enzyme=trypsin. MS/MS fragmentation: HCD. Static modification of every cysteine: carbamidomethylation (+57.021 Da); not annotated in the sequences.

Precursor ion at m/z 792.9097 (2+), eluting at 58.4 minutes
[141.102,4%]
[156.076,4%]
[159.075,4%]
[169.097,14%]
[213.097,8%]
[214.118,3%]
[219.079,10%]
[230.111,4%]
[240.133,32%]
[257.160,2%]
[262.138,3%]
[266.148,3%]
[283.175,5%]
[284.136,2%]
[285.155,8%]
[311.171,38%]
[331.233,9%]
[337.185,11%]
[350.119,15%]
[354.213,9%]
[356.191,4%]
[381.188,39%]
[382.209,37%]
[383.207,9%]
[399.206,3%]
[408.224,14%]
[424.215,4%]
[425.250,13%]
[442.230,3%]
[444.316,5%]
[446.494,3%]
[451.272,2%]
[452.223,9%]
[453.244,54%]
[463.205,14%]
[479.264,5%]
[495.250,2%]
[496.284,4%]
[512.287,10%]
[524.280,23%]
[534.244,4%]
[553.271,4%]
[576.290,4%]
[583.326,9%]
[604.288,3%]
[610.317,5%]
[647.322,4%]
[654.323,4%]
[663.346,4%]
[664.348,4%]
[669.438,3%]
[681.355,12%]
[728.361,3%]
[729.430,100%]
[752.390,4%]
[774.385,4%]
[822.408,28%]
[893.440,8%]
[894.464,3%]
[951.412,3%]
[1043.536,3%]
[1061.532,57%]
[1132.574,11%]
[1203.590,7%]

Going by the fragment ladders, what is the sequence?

Precursor: m/z 792.9097; charge: 2+; neutral mass: 1583.805 Da.

y series, reading in from the C-terminus, initial value water plus a proton (19.018):
y1 156.076: +137.058 = H
y2 213.097: +57.021 = G
y3 284.136: +71.039 = A
y4 381.188: +97.052 = P
y5 452.223: +71.035 = A
y6 553.271: +101.048 = T
y7 654.323: +101.052 = T
y9 822.408: +168.085 = a gap that could be A + P
y10 893.440: +71.032 = A
y12 1061.532: +168.092 = a gap that could be A + P
y13 1132.574: +71.042 = A
From the final y ion to the whole peptide (MH+): 452.24 = residues not identified by this step

The b ions, taken from the N-terminus, build up from a proton (1.007):
b2 169.097: +168.090 = a gap that could be A + P
b3 240.133: +71.036 = A
b4 311.171: +71.038 = A
b5 382.209: +71.038 = A
b6 453.244: +71.035 = A
b7 524.280: +71.036 = A

These singly charged ions give only part of the sequence: <168.090>AAAAA<168.092>A<168.085>TTAPAGH.

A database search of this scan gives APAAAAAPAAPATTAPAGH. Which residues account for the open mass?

168.090 Da is AP, whose residues add up to 168.090.
168.092 Da is PA, whose residues add up to 168.090.
168.085 Da is PA, whose residues add up to 168.090.
Whole peptide: calculated 1583.806 Da, measured 1583.805.

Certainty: 99%
Interpreted peaks: y1 +H at 156.076; y2 +G at 213.097; y3 +A at 284.136; y4 +P at 381.188; y5 +A at 452.223; y6 +T at 553.271; y7 +T at 654.323; y9 +PA at 822.408; y10 +A at 893.440; y12 +PA at 1061.532; y13 +A at 1132.574; b2 +AP at 169.097; b3 +A at 240.133; b4 +A at 311.171; b5 +A at 382.209; b6 +A at 453.244; b7 +A at 524.280; a2 at 141.102; a4 at 283.175; a5 at 354.213; a6 at 425.250; a7 at 496.284; int. AAA at 214.118; int. AAAA at 285.155; int. PAAP at 337.185; int. PAAPA at 408.224; int. PATTA at 442.230